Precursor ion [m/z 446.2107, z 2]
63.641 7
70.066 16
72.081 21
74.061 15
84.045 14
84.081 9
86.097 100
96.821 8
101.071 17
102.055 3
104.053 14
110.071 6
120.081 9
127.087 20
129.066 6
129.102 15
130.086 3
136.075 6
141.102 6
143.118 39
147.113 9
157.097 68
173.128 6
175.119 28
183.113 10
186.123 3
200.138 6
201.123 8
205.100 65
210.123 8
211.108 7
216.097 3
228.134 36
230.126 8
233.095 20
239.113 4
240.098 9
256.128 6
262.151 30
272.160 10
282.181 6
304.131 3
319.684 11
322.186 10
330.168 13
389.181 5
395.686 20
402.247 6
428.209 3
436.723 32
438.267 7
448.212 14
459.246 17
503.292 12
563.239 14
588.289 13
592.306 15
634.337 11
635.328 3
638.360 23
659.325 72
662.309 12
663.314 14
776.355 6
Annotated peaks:
175.119: y1 +R
322.186: y2 +F
459.246: y3 +H
588.289: y4 +E
659.325: y5 +A
330.168: y5^2+
395.686: y6^2+ +M
233.095: b2 +TM
304.131: b3 +A
74.061: a1
205.100: a2
84.045: immonium E-H2O
102.055: immonium E
104.053: immonium M
110.071: immonium H
120.081: immonium F
Peptide: TMAEHFR (confident)
Formula: C38H58N12O11S
Calculated monoisotopic mass: 890.4069 Da
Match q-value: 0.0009
Neutral mass: 890.407 Da
Specificity: one end was not made by the enzyme
Order not shown by the fragments: none

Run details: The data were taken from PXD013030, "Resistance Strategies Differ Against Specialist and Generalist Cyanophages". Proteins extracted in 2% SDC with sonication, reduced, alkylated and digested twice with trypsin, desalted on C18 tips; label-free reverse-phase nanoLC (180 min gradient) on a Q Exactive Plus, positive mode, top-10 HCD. Sample conditions: organism: Synechococcus; treatment: cyanophage infection. Digestion enzyme: trypsin. The data were collected using HCD fragmentation.